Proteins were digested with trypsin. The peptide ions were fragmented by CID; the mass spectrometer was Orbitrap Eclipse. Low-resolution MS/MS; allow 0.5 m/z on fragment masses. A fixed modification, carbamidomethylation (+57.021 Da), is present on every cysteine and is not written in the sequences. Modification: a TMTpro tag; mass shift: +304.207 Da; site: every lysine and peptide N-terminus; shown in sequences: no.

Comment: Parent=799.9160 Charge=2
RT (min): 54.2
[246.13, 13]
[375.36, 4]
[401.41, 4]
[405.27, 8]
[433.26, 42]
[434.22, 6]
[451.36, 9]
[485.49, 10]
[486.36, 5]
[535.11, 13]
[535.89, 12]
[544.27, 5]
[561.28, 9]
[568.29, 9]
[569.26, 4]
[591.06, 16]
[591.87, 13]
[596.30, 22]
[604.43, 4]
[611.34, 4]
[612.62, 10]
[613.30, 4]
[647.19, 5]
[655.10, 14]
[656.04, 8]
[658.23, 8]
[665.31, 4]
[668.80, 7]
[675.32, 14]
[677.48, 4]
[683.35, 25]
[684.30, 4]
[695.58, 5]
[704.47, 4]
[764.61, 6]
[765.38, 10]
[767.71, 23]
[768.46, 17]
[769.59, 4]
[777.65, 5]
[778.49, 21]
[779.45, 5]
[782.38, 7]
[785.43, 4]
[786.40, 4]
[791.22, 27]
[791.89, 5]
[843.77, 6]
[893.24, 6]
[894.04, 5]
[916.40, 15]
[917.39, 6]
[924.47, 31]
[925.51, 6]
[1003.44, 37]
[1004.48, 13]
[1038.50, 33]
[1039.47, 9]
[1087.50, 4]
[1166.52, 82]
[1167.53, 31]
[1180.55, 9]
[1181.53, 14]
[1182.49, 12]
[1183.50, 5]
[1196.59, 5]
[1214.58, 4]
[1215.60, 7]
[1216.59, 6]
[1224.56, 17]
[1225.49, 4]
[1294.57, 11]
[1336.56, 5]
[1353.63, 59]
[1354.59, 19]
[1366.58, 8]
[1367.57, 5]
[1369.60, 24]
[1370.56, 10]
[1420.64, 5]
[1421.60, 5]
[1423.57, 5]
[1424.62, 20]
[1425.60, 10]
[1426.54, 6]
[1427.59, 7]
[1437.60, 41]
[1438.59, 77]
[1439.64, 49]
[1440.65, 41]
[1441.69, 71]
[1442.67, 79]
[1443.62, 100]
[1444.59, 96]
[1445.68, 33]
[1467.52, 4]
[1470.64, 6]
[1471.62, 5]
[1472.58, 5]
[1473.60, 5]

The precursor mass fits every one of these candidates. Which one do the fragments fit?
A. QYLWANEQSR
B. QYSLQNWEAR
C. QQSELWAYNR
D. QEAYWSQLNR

Option B, QYSLQNWEAR.

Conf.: 99%
Ion assignments:
y2 246.13
a1 405.27
b1 433.26
b1 iso1 434.22
y4-NH3 544.27
y4 561.28
a2 568.29
b2 596.30
y5-NH3 658.23
b3-H2O 665.31
y5 675.32
b3 683.35
b3 iso1 684.30
b4-H2O 778.49
y7 916.40
y7 iso1 917.39
b5 924.47
b5 iso1 925.51
y8 1003.44
y8 iso1 1004.48
b6 1038.50
b6 iso1 1039.47
y9 1166.52
y9 iso1 1167.53
a7 1196.59
b7 1224.56
b7 iso1 1225.49
b8-NH3 1336.56
b8 1353.63
b8 iso1 1354.59
b9 1424.62
b9 iso1 1425.60